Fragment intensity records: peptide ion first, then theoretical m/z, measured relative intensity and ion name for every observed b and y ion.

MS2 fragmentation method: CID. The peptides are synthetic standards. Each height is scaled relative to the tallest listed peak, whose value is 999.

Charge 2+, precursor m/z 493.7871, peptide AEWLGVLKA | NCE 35
201.09 : 390 <b2+>
218.15 : 210 <y2+>
331.23 : 210 <y3+>
387.17 : 539 <b3+>
393.75 : 250 <y7++>
430.30 : 90 <y4+>
449.26 : 999 <b8++>
458.27 : 40 <y8++>
487.32 : 639 <y5+>
500.25 : 310 <b4+>
557.27 : 140 <b5+>
600.41 : 270 <y6+>
656.34 : 719 <b6+>
769.42 : 899 <b7+>
786.49 : 949 <y7+>
897.52 : 90 <b8+>
915.53 : 10 <y8+>

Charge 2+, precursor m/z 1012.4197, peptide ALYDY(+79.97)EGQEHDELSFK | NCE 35
294.18 : 20 <y2+>
348.19 : 10 <b3+>
381.21 : 140 <y3+>
463.22 : 30 <b4+>
494.30 : 160 <y4+>
566.77 : 20 <y9++>
595.28 : 30 <y10++>
623.34 : 220 <y5+>
659.80 : 30 <y11++>
701.25 : 30 <b11++>
706.25 : 70 <b5+>
738.37 : 220 <y6+>
765.77 : 110 <b12++>
781.31 : 410 <y12++>
822.32 : 40 <b13++>
835.29 : 110 <b6+>
838.83 : 370 <y13++>
865.83 : 60 <b14++>
875.43 : 360 <y7+>
892.31 : 80 <b7+>
920.36 : 959 <y14++>
939.37 : 260 <b15++>
976.90 : 110 <y15++>
1004.47 : 999 <y8+>
1020.37 : 20 <b8+>
1132.53 : 110 <y9+>
1149.41 : 90 <b9+>
1189.55 : 529 <y10+>
1286.47 : 160 <b10+>
1318.59 : 320 <y11+>
1401.50 : 370 <b11+>
1530.54 : 240 <b12+>
1561.62 : 120 <y12+>
1643.63 : 300 <b13+>
1676.65 : 90 <y13+>
1730.66 : 40 <b14+>
1839.71 : 20 <y14+>
1877.73 : 60 <b15+>

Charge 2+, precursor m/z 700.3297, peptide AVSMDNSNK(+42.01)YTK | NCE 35
248.16 : 60 <y2+>
258.14 : 50 <b3+>
389.19 : 10 <b4+>
411.22 : 180 <y3+>
504.21 : 70 <b5+>
506.24 : 40 <y8++>
571.76 : 120 <y9++>
581.33 : 80 <y4+>
615.28 : 999 <y10++>
618.26 : 40 <b6+>
664.81 : 30 <y11++>
695.37 : 20 <y5+>
782.40 : 200 <y6+>
819.33 : 30 <b8+>
896.45 : 260 <y7+>
989.44 : 90 <b9+>
1011.47 : 450 <y8+>
1142.51 : 120 <y9+>
1152.50 : 60 <b10+>
1229.55 : 290 <y10+>
1253.55 : 60 <b11+>

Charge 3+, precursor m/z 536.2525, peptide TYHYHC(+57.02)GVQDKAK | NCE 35
173.63 : 10 <y3++>
218.15 : 40 <y2+>
265.12 : 60 <b2+>
346.24 : 80 <y3+>
351.65 : 20 <b5++>
373.21 : 40 <y7++>
402.18 : 90 <b3+>
431.67 : 70 <b6++>
453.23 : 170 <y8++>
460.18 : 90 <b7++>
461.27 : 90 <y4+>
509.71 : 240 <b8++>
521.76 : 250 <y9++>
565.24 : 30 <b4+>
573.74 : 70 <b9++>
589.33 : 140 <y5+>
603.29 : 390 <y10++>
631.26 : 230 <b10++>
671.82 : 999 <y11++>
688.40 : 90 <y6+>
695.30 : 60 <b11++>
702.30 : 100 <b5+>
730.82 : 140 <b12++>
745.42 : 100 <y7+>
753.35 : 20 <y12++>
905.45 : 20 <y8+>
1018.42 : 20 <b8+>
1042.51 : 20 <y9+>

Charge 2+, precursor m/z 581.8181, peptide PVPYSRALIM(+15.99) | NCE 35
197.13 : 60 <b2+>
279.14 : 30 <y2+>
442.75 : 10 <b8++>
463.26 : 150 <y4+>
483.76 : 999 <y8++>
499.30 : 130 <b9++>
533.29 : 10 <y9++>
544.28 : 10 <b5+>
706.39 : 20 <y6+>
869.45 : 10 <y7+>
884.50 : 40 <b8+>
966.51 : 539 <y8+>
997.58 : 40 <b9+>

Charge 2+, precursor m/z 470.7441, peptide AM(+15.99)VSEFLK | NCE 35
147.11 : 30 <y1+>
219.08 : 370 <b2+>
260.20 : 20 <y2+>
318.15 : 130 <b3+>
405.18 : 20 <b4+>
407.27 : 50 <y3+>
435.23 : 200 <y7++>
534.22 : 10 <b5+>
536.31 : 40 <y4+>
623.34 : 490 <y5+>
681.29 : 10 <b6+>
722.41 : 999 <y6+>
794.38 : 70 <b7+>